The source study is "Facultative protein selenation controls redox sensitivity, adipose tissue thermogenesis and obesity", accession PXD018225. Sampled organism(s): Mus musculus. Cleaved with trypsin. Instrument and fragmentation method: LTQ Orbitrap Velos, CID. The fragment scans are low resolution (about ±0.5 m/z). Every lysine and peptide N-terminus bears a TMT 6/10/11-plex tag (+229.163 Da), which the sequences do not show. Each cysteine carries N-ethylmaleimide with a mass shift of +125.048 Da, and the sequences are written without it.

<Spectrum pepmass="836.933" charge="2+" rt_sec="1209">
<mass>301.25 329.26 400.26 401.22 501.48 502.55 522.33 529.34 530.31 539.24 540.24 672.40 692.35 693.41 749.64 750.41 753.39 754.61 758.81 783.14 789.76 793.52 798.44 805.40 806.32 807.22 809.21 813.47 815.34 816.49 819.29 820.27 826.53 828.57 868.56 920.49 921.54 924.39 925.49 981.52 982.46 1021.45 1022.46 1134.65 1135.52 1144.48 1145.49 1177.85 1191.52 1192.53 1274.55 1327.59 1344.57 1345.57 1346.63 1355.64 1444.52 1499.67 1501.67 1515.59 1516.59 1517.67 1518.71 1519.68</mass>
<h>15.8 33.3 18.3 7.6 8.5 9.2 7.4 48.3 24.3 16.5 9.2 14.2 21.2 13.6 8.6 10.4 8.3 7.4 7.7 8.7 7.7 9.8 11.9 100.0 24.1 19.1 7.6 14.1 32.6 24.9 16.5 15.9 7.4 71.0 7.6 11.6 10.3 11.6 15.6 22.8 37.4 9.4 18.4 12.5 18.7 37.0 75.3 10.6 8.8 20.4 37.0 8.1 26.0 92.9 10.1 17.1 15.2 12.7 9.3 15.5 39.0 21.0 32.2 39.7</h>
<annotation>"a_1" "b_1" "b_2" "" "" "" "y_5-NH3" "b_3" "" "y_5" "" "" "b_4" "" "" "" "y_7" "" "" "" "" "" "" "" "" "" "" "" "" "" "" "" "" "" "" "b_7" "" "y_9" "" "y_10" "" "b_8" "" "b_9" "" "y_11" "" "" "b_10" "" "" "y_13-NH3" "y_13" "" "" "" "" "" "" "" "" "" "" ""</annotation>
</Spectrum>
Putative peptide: VAEYGGNTLGYGSR, 99%
Molecular formula: C70[13C]4H114N19[15N]O24
Theoretical neutral mass: 1671.8419 Da
Share of listed intensity explained: 23%
Backbone bonds with an ion: 9 of 13
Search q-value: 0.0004
Species: Mus musculus
Neutral mass: 1671.851 Da
Stretches of unproven order: G6-N7, Y11-R14